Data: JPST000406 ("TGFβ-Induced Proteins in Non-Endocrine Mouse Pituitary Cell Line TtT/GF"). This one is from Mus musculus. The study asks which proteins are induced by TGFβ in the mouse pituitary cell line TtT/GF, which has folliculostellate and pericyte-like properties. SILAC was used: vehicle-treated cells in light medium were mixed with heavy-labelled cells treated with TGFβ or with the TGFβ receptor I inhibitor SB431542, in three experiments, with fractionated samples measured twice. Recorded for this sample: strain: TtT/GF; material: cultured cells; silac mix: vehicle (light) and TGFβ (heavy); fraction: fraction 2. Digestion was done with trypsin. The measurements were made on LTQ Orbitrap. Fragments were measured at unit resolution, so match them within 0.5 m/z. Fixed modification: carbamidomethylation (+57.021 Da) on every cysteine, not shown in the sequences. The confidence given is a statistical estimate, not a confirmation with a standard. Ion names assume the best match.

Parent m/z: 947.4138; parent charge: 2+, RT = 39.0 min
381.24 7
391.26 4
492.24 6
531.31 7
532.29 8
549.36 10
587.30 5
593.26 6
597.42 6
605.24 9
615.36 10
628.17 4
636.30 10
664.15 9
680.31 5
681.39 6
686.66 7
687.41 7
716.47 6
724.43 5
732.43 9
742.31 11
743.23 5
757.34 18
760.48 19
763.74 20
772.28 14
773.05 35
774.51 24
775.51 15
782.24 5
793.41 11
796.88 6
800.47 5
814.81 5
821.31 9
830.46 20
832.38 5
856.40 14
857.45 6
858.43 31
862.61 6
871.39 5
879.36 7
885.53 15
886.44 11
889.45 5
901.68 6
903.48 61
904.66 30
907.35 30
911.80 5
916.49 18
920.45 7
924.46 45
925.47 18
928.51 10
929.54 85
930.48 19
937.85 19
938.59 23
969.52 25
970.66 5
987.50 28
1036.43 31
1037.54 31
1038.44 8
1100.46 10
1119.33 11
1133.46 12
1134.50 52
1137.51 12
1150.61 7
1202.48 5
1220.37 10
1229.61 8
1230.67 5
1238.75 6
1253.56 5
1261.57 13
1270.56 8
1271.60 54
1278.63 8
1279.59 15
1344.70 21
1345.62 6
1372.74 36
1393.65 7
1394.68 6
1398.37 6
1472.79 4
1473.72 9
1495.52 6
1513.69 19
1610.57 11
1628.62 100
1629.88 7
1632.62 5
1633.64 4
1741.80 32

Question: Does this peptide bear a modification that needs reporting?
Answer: Modified: yes (a heavy SILAC label on K16).

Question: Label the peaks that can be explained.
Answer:
* 381.24 = y3 +DIK(+6)
* 757.34 = y6 +TCD
* 858.43 = y7 +T
* 987.50 = y8 +E
* 1134.50 = y9 +F
* 1271.60 = y10 +H
* 636.30 = y10 2+
* 1372.74 = y11 +T
* 1473.72 = y12 +T
* 773.05 = y13 2+ +A
* 830.46 = y14 2+ +D
* 760.48 = b7
* 907.35 = b8 +F
* 1036.43 = b9 +E
* 1137.51 = b10 +T
* 1513.69 = b13 +TCD
* 1628.62 = b14 +D
* 1741.80 = b15 +I
* 969.52 = y8-H2O
* 1253.56 = y10-H2O
* 605.24 = b6-H2O
* 742.31 = b7-H2O
* 889.45 = b8-H2O
* 1495.52 = b13-H2O
* 1610.57 = b14-H2O
* 732.43 = a7
* 938.59 = p-H2O 2+
* 743.23 = b7-H2O M+1
* 970.66 = y8-H2O M+1

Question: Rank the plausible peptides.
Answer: AYDATTHFETTCDDIK(+6)
ID confidence: secure, 99%

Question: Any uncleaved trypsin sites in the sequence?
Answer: Zero.

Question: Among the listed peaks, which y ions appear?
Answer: y3, y6, y7, y8, y9, y10, y11, y12, y13 and y14.

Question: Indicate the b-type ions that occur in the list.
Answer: b7, b8, b9, b10, b13, b14 and b15.

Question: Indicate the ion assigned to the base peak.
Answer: m/z 1628.62 is assigned as b14, that is, the first 14 residues (AYDATTHFETTCDD), charge 1+.